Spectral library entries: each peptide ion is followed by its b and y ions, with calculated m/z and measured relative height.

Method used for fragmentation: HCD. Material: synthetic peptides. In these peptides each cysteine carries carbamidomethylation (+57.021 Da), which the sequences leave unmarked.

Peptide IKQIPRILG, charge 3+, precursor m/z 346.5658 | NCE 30
189.123(700) y2
242.186(2800) b2
278.184(500) y5++
368.745(8198) b6++
370.245(3000) b3
425.287(1500) b7++
458.309(1100) y4
462.803(200) y8++
483.329(300) b4
555.361(10000) y5
580.382(2400) b5
668.445(400) y6
736.483(1200) b6
796.504(300) y7
849.567(400) b7

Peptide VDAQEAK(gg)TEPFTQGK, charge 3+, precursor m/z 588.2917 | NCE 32
147.113(400) y1
204.134(1400) y2
215.103(3501) b2
286.140(700) b3
332.193(1100) y3
339.184(2200) y6++
414.198(500) b4
433.241(2700) y4
543.241(500) b5
575.299(400) y9++
580.309(1700) y5
610.817(100) y10++
614.278(500) b6
677.362(10000) y6
739.368(100) y12++
774.886(300) y13++
806.404(1100) y7
832.400(300) y14++
856.416(300) b7
907.452(2600) y8
1149.590(600) y9
1220.627(600) y10
1349.670(300) y11

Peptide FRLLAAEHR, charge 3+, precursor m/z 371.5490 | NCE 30
156.593(2000) y2++
175.119(4299) y1
209.134(500) b3++
221.114(300) y3++
256.632(1500) y4++
292.151(700) y5++
301.195(200) b5++
304.177(4299) b2
312.178(10000) y2
417.261(6201) b3
441.220(5601) y3
483.286(400) y8++
512.258(7798) y4
530.345(6201) b4
583.295(4700) y5
601.382(5498) b5
672.419(2000) b6
696.379(400) y6
801.462(600) b7

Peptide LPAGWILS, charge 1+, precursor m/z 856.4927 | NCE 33
211.144(1000) b2
219.134(400) y2
282.181(900) b3
339.203(2000) b4
525.282(10000) b5
638.366(6699) b6
743.409(1200) y7
751.450(1100) b7

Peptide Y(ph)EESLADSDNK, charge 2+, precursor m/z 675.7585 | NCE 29
147.113(600) y1
261.156(2000) y2
373.080(6499) b2
376.183(400) y3
463.215(2900) y4
502.122(1400) b3
578.242(4299) y5
589.154(1200) b4
649.279(10000) y6
702.238(600) b5
762.363(4600) y7
849.395(7500) y8
978.437(7300) y9
1107.480(400) y10

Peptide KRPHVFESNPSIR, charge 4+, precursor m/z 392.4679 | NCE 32
175.119(4800) y1
236.648(6299) y4++
260.161(1200) b4++
285.203(1100) b2
288.203(3899) y2
309.695(2500) b5++
375.235(10000) y3
383.230(2400) b6++
398.212(400) b10+++
447.751(2300) b7++
472.288(9399) y4
491.267(1200) b8++
519.315(2400) b4
548.288(1100) b9++
618.383(2800) b5
640.331(400) b11++
765.452(600) b6
894.494(400) b7

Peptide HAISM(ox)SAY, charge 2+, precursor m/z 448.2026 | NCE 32
182.081(10000) y1
209.103(3999) b2
253.118(1100) y2
278.631(500) b5++
322.147(900) b6++
322.187(3301) b3
409.219(3101) b4
556.255(3701) b5
643.287(5498) b6
714.324(1200) b7

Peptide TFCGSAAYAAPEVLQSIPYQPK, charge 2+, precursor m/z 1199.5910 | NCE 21
244.166(2749) y2
553.208(250) b5
624.245(500) b6
632.340(10000) y5
695.282(1750) b7
745.424(250) y6
832.456(750) y7
858.345(1250) b8
929.382(2250) b9
960.515(1000) y8
1000.419(4751) b10
1073.599(1000) y9
1325.583(250) b13
1398.763(7749) y12
1469.800(3250) y13
1540.837(2000) y14
1766.842(1000) b17

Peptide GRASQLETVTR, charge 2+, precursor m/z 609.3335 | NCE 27
175.119(9258) y1
214.130(4075) b2
276.167(1729) y2
285.167(988) b3
371.696(617) b7++
372.199(864) b4
375.235(1111) y3
422.220(1111) b8++
423.738(494) y7++
476.283(10000) y4
500.258(1235) b5
502.772(617) y9++
522.278(1357) b10++
580.823(988) y10++
605.325(4443) y5
613.342(1357) b6
718.409(4939) y6
742.384(8521) b7
843.432(2839) b8
846.468(2098) y7
933.500(3828) y8
942.500(3828) b9
1004.537(7778) y9
1043.548(6050) b10

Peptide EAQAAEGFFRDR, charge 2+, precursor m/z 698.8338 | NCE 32
175.119(10000) y1
201.087(1200) b2
290.146(1300) y2
329.146(3401) b3
399.206(4800) y6++
400.183(1600) b4
446.247(100) y3
463.728(500) y7++
471.220(700) b5
499.246(800) y8++
534.765(1500) y9++
593.315(300) y4
598.794(2400) y10++
600.262(600) b6
634.313(7402) y11++
657.284(100) b7
740.384(100) y5
797.405(2200) y6
926.448(700) y7
997.485(1000) y8
1068.522(800) y9
1107.522(500) b10
1196.581(300) y10
1222.549(4700) b11
1267.618(100) y11

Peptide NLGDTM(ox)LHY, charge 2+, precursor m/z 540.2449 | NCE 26
182.081(400) y1
228.134(3401) b2
285.156(200) b3
319.140(1000) y2
400.183(200) b4
432.224(400) y3
483.223(1300) y8++
579.260(400) y4
680.307(1000) y5
795.334(900) y6
852.356(10000) y7
965.440(200) y8

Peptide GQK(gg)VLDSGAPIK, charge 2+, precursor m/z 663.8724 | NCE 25
147.113(1600) y1
186.087(1700) b2
357.250(5000) y3
428.225(6699) b3
428.287(400) y4
485.308(900) y5
527.294(3799) b4
571.332(10000) y10++
572.340(2900) y6
635.362(2100) y11++
640.378(1801) b5
687.367(4199) y7
755.405(1400) b6
800.451(9902) y8
899.520(9600) y9
970.495(3301) b9
1141.658(3601) y10
1180.632(1400) b11